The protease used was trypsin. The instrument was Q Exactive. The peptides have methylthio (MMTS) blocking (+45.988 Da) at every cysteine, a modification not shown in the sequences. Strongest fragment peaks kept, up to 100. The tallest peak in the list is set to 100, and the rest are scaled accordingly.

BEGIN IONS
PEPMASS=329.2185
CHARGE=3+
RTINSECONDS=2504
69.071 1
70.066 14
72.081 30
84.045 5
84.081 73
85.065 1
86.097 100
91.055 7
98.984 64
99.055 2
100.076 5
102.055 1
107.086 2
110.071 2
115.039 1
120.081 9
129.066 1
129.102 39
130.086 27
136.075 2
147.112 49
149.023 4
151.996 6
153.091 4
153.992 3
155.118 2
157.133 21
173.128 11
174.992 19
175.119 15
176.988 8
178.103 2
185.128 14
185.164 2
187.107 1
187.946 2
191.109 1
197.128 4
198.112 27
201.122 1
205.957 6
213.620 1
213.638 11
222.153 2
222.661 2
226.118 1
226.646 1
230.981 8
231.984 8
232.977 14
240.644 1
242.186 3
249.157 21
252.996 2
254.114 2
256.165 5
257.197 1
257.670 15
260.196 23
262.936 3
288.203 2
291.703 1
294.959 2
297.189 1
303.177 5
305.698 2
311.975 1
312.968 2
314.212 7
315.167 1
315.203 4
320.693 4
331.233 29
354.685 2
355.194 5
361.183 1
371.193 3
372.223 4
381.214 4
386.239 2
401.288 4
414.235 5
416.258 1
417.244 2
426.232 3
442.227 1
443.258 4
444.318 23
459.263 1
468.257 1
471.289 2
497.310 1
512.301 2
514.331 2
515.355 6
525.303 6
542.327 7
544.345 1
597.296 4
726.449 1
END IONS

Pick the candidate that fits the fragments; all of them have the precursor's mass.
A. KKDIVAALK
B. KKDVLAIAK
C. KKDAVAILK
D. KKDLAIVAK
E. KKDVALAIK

Best fit: E
Matched b and y ions stand at 7 for A, 7 for B, 10 for C, 4 for D and 12 for E.

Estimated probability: 99%
Fragment ions: 72.081 Imm-V | 84.081 Imm-K-NH3 | 86.097 Imm-L/I | 129.102 b2^2 | 130.086 y1-NH3 | 147.112 y1 | 157.133 internal AL-CO | 178.103 b3-NH3^2 | 185.128 internal AL | 222.661 y4^2 | 242.186 y2-H2O | 256.165 internal ALA | 257.197 b2 | 260.196 y2 | 331.233 y3 | 355.194 b3-NH3 | 372.223 b3 | 414.235 internal KDVA | 444.318 y4 | 471.289 b4 | 514.331 a5 | 515.355 y5 | 525.303 b5-NH3 | 542.327 b5 | 726.449 b7